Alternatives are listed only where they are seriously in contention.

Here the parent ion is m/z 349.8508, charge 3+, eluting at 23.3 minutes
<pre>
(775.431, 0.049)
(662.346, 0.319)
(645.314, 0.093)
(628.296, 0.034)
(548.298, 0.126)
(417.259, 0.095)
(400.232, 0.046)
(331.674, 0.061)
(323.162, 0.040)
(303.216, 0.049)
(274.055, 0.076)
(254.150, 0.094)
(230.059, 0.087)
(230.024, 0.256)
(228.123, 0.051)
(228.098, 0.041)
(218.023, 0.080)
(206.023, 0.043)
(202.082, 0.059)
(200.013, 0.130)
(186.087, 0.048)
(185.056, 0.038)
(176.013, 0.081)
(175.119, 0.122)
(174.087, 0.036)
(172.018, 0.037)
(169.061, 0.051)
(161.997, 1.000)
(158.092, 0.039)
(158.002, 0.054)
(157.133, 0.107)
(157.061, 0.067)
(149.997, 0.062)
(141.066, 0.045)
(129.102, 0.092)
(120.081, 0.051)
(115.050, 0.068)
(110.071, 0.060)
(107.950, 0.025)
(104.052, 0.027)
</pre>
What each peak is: 175.119 -> y1 +R, 303.216 -> y2 +K, 417.259 -> y3 +N, 548.298 -> y4 +M, 662.346 -> y5 +N, 331.674 -> y5++, 775.431 -> y6 +L, 202.082 -> b2 +SN, 158.092 -> y1-NH3, 400.232 -> y3-NH3, 645.314 -> y5-NH3, 323.162 -> y5-NH3++, 185.056 -> b2-NH3, 174.087 -> a2, 104.052 -> imm(M)
Suggested sequence: SNALNMNKR [very high, 99%]
Calculated mass: 1046.5291 Da
Explained intensity: 30%
Bonds covered: 7 of 8
Protein match: Nebulin (Neb, A0A571BF58)
Protein's organism: Mus musculus

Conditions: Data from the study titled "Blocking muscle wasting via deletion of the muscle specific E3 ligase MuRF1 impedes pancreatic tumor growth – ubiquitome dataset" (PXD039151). Organism: Mus musculus. Sample details: material: tibialis anterior muscle (pooled); extract: diGly (K-ε-GG) ubiquitin remnant peptide enrichment. Digest: trypsin. How were the spectra acquired? On Orbitrap Fusion Lumos, using HCD.